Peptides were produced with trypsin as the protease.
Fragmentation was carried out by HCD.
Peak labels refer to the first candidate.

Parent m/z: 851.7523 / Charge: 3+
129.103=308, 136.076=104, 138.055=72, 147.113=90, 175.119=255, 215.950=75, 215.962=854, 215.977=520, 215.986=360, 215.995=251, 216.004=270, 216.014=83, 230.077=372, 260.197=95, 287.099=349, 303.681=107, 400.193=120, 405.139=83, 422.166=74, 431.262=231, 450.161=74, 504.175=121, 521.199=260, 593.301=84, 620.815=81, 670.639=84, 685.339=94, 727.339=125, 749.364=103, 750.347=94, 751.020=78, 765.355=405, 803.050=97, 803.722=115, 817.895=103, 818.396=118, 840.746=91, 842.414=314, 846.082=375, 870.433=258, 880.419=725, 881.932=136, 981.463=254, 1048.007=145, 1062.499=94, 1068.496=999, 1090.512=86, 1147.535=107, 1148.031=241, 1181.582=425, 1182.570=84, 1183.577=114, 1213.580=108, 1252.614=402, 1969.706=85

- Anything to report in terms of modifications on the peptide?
  The answer is yes: carbamidomethylation on C15.

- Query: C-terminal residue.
  Lysine, K.

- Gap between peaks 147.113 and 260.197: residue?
  The match is leucine or isoleucine (L/I): gap 113.084, residue mass 113.084.

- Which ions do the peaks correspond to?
  147.113 y1+ +K; 260.197 y2+ +L; 431.262 y4+ +GN; 842.414 y14++; 400.193 b3+ +RQD; 870.433 b7+; 620.815 b10++ +VRD; 685.339 b11++ +E; 749.364 b12++ +Q; 817.895 b13++ +H; 881.932 b14++ +Q; 1090.512 b18++; 1147.535 b19++ +N; 129.103 y1-H2O+; 846.082 parent-NH3+++; 818.396 b13++ isotope; 1148.031 b19++ isotope

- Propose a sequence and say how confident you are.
  RQDLEVEVRDEQHQC(+57.02)SLGNLK
Chance of being right: 99%
Probable second peptide in the scan: NNGYAISTPTSEQYR, 2+, precursor 850.90. Ions: 175.119 y1+; 880.419 y7+; 981.463 y8+; 1068.496 y9+; 1181.582 y10+; 1252.614 y11+